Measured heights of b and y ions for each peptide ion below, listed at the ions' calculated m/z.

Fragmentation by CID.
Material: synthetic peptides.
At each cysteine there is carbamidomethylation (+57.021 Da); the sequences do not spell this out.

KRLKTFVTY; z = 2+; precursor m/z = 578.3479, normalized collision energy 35
182.081=4 [y1];283.129=22 [y2];285.203=3 [b2];382.197=1 [y3];
387.753=4 [b6²⁺];398.287=2 [b3];437.287=46 [b7²⁺];487.811=100 [b8²⁺];
514.300=8 [y8²⁺];526.382=9 [b4];529.266=1 [y4];627.430=4 [b5];
758.408=2 [y6];774.498=10 [b6];871.492=2 [y7];873.567=42 [b7]

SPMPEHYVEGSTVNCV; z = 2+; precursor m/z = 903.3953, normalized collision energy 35
278.117=9 [y2];316.133=1 [b3];392.160=39 [y3];413.185=3 [b4];
491.228=6 [y4];542.228=3 [b5];592.276=19 [y5];607.761=1 [b11²⁺];
632.785=2 [y11²⁺];658.285=4 [b12²⁺];679.308=11 [y6];697.306=6 [y12²⁺];
707.819=7 [b13²⁺];736.329=22 [y7];745.833=31 [y13²⁺];764.840=18 [b14²⁺];
811.353=12 [y14²⁺];842.350=15 [b7];844.856=89 [b15²⁺];859.879=8 [y15²⁺];
865.372=45 [y8];941.419=68 [b8];964.440=9 [y9];1070.461=68 [b9];
1127.504=24 [y10];1214.515=50 [b11];1264.563=6 [y11];1315.562=22 [b12];
1414.631=100 [b13];1490.658=20 [y13];1528.674=30 [b14]

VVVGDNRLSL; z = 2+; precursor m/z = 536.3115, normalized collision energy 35
199.144=27 [b2];219.134=14 [y2];298.213=10 [b3];332.218=2 [y3];
355.234=3 [b4];370.706=3 [b7²⁺];427.248=6 [b8²⁺];437.243=92 [y8²⁺];
470.261=7 [b5];470.764=26 [b9²⁺];486.777=14 [y9²⁺];488.319=5 [y4];
584.304=1 [b6];602.362=9 [y5];717.389=11 [y6];740.405=4 [b7];
774.410=52 [y7];853.489=27 [b8];873.479=100 [y8];940.521=4 [b9];
972.547=3 [y9]

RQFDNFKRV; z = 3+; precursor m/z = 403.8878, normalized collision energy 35
118.086=5 [y1];137.597=1 [y2²⁺];143.087=2 [b2²⁺];201.645=8 [y3²⁺];
216.621=4 [b3²⁺];274.187=28 [y2];275.179=27 [y4²⁺];285.167=33 [b2];
331.156=8 [b5²⁺];332.200=95 [y5²⁺];389.714=15 [y6²⁺];432.235=12 [b3];
463.248=3 [y7²⁺];527.277=6 [y8²⁺];547.262=100 [b4];549.351=27 [y4];
661.305=23 [b5];663.394=6 [y5];808.374=2 [b6]

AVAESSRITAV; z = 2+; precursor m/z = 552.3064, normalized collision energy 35
171.113=5 [b2];189.123=25 [y2];242.150=5 [b3];290.171=16 [y3];
371.193=8 [b4];403.255=15 [y4];407.725=3 [b8²⁺];458.225=48 [b5];
467.254=25 [y9²⁺];493.767=100 [b10²⁺];559.356=5 [y5];646.388=11 [y6];
701.358=26 [b7];733.420=20 [y7];814.442=52 [b8];862.463=10 [y8];
915.489=82 [b9];933.500=28 [y9];986.527=18 [b10]

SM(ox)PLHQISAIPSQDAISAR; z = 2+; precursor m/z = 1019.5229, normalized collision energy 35
517.309=8 [y5];582.270=5 [b5];632.336=1 [y6];710.329=6 [b6];
760.395=3 [y7];797.421=6 [y15²⁺];823.413=12 [b7];847.427=2 [y8];
902.489=32 [y17²⁺];910.445=3 [b8];944.480=100 [y9];976.007=2 [y18²⁺];
981.482=9 [b9];1057.564=14 [y10];1094.566=41 [b10];1128.601=10 [y11];
1215.633=32 [y12];1328.717=22 [y13];1456.775=14 [y14];1521.737=5 [b14];
1593.834=8 [y15];1705.858=3 [b16];1706.918=1 [y16]

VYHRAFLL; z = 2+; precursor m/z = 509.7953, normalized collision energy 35
245.186=8 [y2];263.139=6 [b2];278.653=2 [b4²⁺];310.200=6 [y5²⁺];
314.172=2 [b5²⁺];378.729=64 [y6²⁺];387.706=23 [b6²⁺];392.254=3 [y3];
400.198=7 [b3];444.248=100 [b7²⁺];460.261=13 [y7²⁺];556.299=4 [b4];
619.393=10 [y5];627.336=7 [b5];756.452=25 [y6];774.405=19 [b6];
887.489=5 [b7];919.515=2 [y7]

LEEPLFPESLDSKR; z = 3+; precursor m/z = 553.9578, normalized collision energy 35
243.134=38 [b2];353.198=1 [y6²⁺];372.177=16 [b3];466.246=28 [y8²⁺];
469.229=4 [b4];539.780=5 [y9²⁺];596.322=4 [y10²⁺];644.848=72 [y11²⁺];
709.370=100 [y12²⁺];729.382=3 [b6];773.891=25 [y13²⁺];931.484=5 [y8]

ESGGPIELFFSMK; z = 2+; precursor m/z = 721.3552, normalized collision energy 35
278.153=4 [y2];331.125=2 [b4];365.185=24 [y3];512.254=31 [y4];
541.262=4 [b6];556.296=29 [y9²⁺];584.807=7 [y10²⁺];613.318=15 [y11²⁺];
656.834=6 [y12²⁺];659.322=45 [y5];670.304=6 [b7];772.406=60 [y6];
783.388=6 [b8];901.449=100 [y7];930.457=6 [b9];1014.533=4 [y8];
1077.525=7 [b10];1111.586=21 [y9];1164.557=2 [b11];1168.607=4 [y10];
1225.629=10 [y11];1295.598=2 [b12]